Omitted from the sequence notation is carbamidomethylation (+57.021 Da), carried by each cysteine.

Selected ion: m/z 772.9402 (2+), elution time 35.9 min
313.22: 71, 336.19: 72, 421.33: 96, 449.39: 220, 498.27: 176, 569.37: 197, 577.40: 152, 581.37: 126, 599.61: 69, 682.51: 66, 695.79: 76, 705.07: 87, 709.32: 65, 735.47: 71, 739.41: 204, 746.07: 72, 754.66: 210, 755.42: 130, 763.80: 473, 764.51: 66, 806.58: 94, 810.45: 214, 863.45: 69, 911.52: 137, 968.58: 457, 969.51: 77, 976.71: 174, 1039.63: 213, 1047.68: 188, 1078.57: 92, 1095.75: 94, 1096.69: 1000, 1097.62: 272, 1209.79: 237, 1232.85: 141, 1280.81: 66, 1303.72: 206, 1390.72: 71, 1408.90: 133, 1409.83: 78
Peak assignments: y3 +ASK[+8.0142] = 313.22, y6 +GGA = 498.27, y7 +A = 569.37, y8 +L = 682.51, y9 +G = 739.41, y10 +A = 810.45, y11 +T = 911.52, y12 +G = 968.58, y13 +A = 1039.63, y14 +G = 1096.69, y15 +I = 1209.79, y16 +A = 1280.81, y18 +GA = 1408.90, y18^2+ = 705.07, b4 = 336.19, b5 +I = 449.39, b7 +GA = 577.40, b9 +GT = 735.47, b10 +A = 806.58, b11 +G = 863.45, b12 +L = 976.71, b13 +A = 1047.68, b15^2+ +GG = 581.37, b16 +A = 1232.85, b17 +A = 1303.72, y14-18 = 1078.57, a5 = 421.33, parent-18^2+ = 763.80, y12 M+1 = 969.51, y14 M+1 = 1097.62, y18 M+1 = 1409.83
Top hit: K[+8.0142]GAAIGAGTAGLAGGAASK[+8.0142], probability 99%
Mods: a heavy SILAC label on K1 and a heavy SILAC label on K19
Formula: C52[13C]12H113N17[15N]4O22
Theoretical neutral mass: 1543.8653 Da
Matched intensity: 87%
Bonds covered: 15 of 18
Protein: Elastin-binding protein EbpS (ebpS, A6QH29)
Location: 264-282
Precursor neutral mass: 1543.866 Da

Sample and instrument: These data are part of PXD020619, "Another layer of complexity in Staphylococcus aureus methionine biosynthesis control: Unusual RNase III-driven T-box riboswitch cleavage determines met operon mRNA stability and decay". Sample source (organism): Staphylococcus aureus subsp. aureus str. Newman. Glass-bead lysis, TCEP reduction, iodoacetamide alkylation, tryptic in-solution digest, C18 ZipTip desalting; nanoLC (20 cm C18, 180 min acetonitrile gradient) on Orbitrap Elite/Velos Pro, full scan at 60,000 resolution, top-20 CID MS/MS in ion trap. The proteins were cleaved with trypsin. Fragmentation type: CID. Fragment m/z values are accurate only to about 0.5.